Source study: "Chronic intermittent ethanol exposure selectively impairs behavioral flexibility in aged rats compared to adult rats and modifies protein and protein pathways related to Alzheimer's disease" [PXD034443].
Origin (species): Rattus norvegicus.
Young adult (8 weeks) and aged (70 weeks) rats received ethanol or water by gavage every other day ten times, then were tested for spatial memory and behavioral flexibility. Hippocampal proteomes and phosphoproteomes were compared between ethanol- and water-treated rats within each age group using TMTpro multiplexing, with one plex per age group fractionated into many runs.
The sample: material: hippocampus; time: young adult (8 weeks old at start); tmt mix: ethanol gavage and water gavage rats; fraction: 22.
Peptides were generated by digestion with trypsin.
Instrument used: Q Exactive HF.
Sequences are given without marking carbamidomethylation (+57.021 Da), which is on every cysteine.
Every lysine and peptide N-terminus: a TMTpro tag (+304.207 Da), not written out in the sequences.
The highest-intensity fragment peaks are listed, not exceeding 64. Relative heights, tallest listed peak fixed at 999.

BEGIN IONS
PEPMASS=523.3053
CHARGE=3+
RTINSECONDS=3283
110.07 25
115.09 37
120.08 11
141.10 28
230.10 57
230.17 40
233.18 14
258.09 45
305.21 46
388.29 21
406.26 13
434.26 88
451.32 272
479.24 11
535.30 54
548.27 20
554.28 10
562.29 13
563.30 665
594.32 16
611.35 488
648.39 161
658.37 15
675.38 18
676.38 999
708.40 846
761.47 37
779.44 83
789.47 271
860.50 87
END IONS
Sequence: EEIIAPCK (0.99)
Modified residues: only the fixed ones
Elemental formula: C57[13C]14H120N12[15N]4O20S
Theoretical neutral mass: 1566.8937 Da
Error: +0.3 ppm
Matched intensity: 94%
Bonds covered: 7 of 7
Source protein: Rho-associated protein kinase 2 (Rock2, Q62868)
Protein positions: 1309-1316
Organism: Rattus norvegicus
Residues whose order the peaks leave open: none
Peak labels: y1 +K at 451.32, y2 +C at 611.35, y3 +P at 708.40, y4 +A at 779.44, b1 +E at 434.26, b2 +E at 563.30, b3 +I at 676.38, b4 +I at 789.47, b5 +A at 860.50, y2-17 at 594.32, b3-18 at 658.37, a1 at 406.26, a2 at 535.30, a3 at 648.39, a4 at 761.47, internal PC-28 at 230.10, internal PC at 258.09, cleaved tag at 305.21